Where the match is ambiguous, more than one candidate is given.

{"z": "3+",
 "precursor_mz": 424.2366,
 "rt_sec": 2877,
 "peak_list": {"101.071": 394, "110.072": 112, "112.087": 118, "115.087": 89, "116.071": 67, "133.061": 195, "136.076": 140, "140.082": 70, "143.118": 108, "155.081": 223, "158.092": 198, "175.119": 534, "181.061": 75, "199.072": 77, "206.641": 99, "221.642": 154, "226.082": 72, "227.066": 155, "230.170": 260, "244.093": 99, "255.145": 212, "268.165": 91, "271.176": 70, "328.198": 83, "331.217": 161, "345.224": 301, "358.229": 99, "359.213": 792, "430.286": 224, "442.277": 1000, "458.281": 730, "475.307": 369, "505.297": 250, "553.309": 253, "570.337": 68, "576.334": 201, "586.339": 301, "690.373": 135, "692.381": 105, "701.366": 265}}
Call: [TMT6plex]-EVQDQPGLR (99%)
Molecular formula: C51[13C]4H92N15[15N]O18 | Calculated mass: 1269.6880 Da | Precursor mass error: -0.0 ppm | Share of listed intensity explained: 71% | Bond coverage: 7 of 8 | Protein match: GDH/6PGL endoplasmic bifunctional protein (H6pd, Q8CFX1) | Residues: 427-435 | Organism: Mus musculus | Measured neutral mass: 1269.688 Da
Marked peaks:
y1	175.119
y3	345.224
y4	442.277
y4 2+	221.642
y5	570.337
b1	359.213
b2	458.281
b3	586.339
b4	701.366
y1-NH3	158.092
y2-NH3	271.176
y3-NH3	328.198
y5-NH3	553.309
a1	331.217
a2	430.286
internal PG	155.081
internal QD	244.093
internal PGL	268.165
immonium Q	101.071
immonium R-NH3	112.087
tag ion	230.170

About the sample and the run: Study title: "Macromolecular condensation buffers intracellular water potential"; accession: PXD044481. The sample material stems from Mus musculus. Sample details: material: primary lung fibroblasts; tmt channels: control, hypoosmotic, hyperosmotic, low temperature, high temperature (duplicates) mixed in one run. The proteins were cleaved with trypsin. These are HCD spectra acquired on Q Exactive.